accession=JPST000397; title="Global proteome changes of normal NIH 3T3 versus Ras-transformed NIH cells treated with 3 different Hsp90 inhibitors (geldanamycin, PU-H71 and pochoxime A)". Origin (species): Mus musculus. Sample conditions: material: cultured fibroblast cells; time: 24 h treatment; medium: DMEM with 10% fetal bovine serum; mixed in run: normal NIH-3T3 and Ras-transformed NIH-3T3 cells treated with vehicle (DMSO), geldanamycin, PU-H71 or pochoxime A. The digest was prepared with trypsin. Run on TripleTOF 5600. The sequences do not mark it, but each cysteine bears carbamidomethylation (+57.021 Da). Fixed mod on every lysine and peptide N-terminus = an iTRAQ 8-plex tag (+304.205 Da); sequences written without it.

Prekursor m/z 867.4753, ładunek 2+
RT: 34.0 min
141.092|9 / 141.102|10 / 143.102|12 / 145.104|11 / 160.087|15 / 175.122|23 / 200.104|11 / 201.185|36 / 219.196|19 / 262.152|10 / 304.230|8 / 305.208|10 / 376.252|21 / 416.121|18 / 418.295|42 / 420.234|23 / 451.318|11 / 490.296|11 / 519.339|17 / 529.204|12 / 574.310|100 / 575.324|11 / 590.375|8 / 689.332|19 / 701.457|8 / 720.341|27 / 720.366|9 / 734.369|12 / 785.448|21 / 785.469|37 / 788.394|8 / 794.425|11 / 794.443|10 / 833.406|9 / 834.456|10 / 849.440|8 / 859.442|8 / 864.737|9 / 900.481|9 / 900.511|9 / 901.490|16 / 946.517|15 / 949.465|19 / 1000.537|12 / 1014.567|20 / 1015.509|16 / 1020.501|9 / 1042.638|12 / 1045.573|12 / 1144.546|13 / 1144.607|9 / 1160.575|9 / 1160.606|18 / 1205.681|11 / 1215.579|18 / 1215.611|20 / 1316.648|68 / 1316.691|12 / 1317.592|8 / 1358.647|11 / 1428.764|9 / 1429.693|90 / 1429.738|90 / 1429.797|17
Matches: {"LTAEDDALNQIAR": "strong"}
PTMs: only the fixed ones
Molecular formula: C66[13C]7H124N21[15N]O26
Calculated mass: 1732.9262 Da
Precursor error: +5.7 ppm
Matched intensity: 26%
Backbone bonds with an ion: 8 of 12
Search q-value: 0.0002
Protein: Leucine rich repeat (in FLII) interacting protein 1 (Lrrfip1, A0A087WNU6)
Position in protein: 19-31
Stretches of unproven order: L8-A12
Ions assigned: 175.122 y1, 305.208 whole tag, 418.295 b1, 519.339 b2, 590.375 b3, 785.469 y7, 834.456 b5, 900.481 y8, 949.465 b6, 1015.509 y9, 1020.501 b7, 1144.546 y10, 1215.611 y11, 1316.648 y12, 1358.647 b10-17